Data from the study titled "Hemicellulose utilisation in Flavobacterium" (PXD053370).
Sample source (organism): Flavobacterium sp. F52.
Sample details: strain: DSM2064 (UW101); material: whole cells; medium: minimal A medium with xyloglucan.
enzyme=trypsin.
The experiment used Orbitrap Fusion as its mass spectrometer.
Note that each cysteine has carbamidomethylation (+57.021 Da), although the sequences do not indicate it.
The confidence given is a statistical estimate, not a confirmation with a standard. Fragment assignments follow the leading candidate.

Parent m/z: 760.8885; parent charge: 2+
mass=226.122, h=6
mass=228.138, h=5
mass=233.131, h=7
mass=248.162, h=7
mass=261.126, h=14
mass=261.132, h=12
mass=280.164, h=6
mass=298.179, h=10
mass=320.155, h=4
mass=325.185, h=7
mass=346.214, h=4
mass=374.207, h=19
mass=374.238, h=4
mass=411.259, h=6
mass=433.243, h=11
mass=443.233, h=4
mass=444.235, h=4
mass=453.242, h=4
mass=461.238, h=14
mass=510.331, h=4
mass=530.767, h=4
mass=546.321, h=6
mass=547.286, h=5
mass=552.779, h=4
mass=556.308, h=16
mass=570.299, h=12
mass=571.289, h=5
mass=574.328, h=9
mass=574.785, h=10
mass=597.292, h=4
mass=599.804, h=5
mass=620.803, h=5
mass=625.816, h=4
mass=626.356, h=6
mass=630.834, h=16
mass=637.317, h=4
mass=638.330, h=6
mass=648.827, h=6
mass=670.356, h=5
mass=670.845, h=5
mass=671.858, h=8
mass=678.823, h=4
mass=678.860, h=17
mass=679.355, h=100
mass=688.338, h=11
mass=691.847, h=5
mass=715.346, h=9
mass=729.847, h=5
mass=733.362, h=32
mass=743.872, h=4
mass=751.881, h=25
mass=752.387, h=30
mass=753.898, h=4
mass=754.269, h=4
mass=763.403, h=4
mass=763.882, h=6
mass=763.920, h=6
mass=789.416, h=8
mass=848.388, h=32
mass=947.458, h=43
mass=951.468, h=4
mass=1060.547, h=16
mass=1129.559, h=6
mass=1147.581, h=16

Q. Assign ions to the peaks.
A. 679.355 is y12++; 947.458 is y8; 848.388 is y7; 733.362 is y6; 752.387 is prec-NH3++; 751.881 is prec-H2O++; 374.207 is b3; 556.308 is b5-H2O; 1147.581 is y10; 1060.547 is y9; 630.834 is y11++; 461.238 is b4; 261.126 is b2; 570.299 is y5; 433.243 is y4; 715.346 is y6-H2O; 574.328 is b5; 233.131 is a2; 248.162 is y2; 411.259 is int(PISI); 1129.559 is y10-H2O; 670.356 is y12-H2O++; 670.845 is y12-NH3++; 951.468 is b8; 678.823 is b12-H2O++; 510.331 is int(PISIV); 530.767 is y9++; 637.317 is b11++; 443.233 is b4-H2O; 346.214 is a3

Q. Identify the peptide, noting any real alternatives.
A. YPISIVDYHGQTK (prob. 99%)

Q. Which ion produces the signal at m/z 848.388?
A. m/z 848.388: y7, the last 7 residues (DYHGQTK), charge 1+.